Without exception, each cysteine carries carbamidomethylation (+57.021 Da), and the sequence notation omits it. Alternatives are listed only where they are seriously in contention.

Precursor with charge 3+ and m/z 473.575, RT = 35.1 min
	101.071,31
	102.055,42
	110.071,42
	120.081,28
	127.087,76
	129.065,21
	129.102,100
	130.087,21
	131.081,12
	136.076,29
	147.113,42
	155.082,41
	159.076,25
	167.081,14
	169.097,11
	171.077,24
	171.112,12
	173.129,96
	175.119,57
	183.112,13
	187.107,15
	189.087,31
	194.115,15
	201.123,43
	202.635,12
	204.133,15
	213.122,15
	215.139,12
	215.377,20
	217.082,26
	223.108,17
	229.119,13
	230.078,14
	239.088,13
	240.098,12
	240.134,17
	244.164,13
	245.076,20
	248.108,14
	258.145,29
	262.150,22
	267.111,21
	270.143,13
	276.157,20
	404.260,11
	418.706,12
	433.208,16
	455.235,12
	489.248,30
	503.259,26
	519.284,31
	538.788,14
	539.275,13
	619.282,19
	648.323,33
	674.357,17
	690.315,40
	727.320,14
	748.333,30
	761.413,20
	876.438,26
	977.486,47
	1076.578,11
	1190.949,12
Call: GPSTVTDLEDTKR
Chance of being right: 99%
Lower-ranked matches: -
Molecular formula: C58H99N17O24; Calculated monoisotopic mass: 1417.7049 Da; From protein: AP-2 complex subunit alpha-2 (AP2A2, O94973); Location: 620-632; Measured neutral mass: 1417.703 Da; Order not shown by the fragments: G1-P2, S3-T4, T11-K12
Peaks accounted for: 175.119 = y1+, 404.260 = y3+, 202.635 = y3++, 519.284 = y4+, 648.323 = y5+, 761.413 = y6+, 876.438 = y7+, 977.486 = y8+, 489.248 = y8++, 538.788 = y9++, 155.082 = b2+, 127.087 = a2+, 102.055 = E immonium

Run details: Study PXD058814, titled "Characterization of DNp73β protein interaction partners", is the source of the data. Sampled organism(s): Homo sapiens. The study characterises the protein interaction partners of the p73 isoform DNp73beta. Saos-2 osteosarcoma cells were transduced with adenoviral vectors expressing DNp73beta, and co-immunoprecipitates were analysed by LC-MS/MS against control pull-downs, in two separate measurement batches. Conditions of this sample: strain: Saos-2; material: cells; extract: co-immunoprecipitate. The protein sample was treated with trypsin for digestion. Instrument: Q Exactive HF (fragmentation by HCD).